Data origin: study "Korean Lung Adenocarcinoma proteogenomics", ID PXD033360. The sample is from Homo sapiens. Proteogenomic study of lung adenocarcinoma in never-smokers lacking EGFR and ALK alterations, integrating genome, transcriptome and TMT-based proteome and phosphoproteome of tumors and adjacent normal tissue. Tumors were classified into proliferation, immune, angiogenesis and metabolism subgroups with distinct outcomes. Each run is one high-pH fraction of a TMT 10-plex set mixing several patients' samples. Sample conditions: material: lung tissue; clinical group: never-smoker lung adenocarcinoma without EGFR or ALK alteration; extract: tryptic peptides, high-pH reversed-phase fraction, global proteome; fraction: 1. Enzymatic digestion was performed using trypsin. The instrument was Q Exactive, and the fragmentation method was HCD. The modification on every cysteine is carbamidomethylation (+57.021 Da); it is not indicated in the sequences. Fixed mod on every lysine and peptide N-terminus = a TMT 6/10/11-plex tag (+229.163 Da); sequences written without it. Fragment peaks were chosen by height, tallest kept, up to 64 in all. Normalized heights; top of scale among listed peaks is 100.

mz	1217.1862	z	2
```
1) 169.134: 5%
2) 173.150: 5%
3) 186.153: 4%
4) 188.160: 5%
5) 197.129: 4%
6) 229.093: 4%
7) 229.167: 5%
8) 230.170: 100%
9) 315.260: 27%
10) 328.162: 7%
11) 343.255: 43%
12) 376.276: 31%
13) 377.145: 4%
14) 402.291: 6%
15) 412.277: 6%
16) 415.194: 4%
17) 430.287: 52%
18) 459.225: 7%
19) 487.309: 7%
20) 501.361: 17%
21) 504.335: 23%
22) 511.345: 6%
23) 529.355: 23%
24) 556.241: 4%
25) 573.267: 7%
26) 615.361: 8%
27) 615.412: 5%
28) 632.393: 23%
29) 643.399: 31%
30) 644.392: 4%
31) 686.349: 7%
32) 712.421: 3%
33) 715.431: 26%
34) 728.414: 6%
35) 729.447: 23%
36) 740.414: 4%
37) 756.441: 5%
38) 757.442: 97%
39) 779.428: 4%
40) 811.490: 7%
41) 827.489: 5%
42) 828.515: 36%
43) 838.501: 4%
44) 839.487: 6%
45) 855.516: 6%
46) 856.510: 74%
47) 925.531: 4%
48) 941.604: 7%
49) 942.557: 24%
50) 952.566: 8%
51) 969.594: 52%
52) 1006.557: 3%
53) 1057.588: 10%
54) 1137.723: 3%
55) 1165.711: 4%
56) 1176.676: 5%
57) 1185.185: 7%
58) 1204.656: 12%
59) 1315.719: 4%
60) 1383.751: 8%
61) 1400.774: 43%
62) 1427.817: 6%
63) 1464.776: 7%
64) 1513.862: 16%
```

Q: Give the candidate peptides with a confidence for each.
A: ISVNNVLPVFDNLM[Oxidation]QQK
Probability correct: 0.99

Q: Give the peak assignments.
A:
376.276  y1
504.335  y2
632.393  y3
779.428  y4
1006.557  y6
1464.776  y10
343.255  b1
430.287  b2
529.355  b3
643.399  b4
757.442  b5
856.510  b6
969.594  b7
1165.711  b9
1427.817  b11
487.309  y2-17
615.361  y3-17
715.431  y4-64
942.557  y6-64
1057.588  y7-64
1204.656  y8-64
1400.774  y10-64
1513.862  y11-64
412.277  b2-18
511.345  b3-18
740.414  b5-17
838.501  b6-18
839.487  b6-17
952.566  b7-17
315.260  a1
402.291  a2
501.361  a3
729.447  a5
828.515  a6
941.604  a7
1137.723  a9
1185.185  precursor-64^2
169.134  int(PV-28)
197.129  int(PV)
229.093  int(NN)
328.162  int(VNN)
377.145  int(FDN)
415.194  int(SVNN)
459.225  int(PVFD)
573.267  int(PVFDN)
686.349  int(PVFDNL)
230.170  whole tag

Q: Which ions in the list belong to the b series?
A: b1, b2, b3, b4, b5, b6, b7, b9 and b11.

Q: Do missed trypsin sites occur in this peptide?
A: It has none.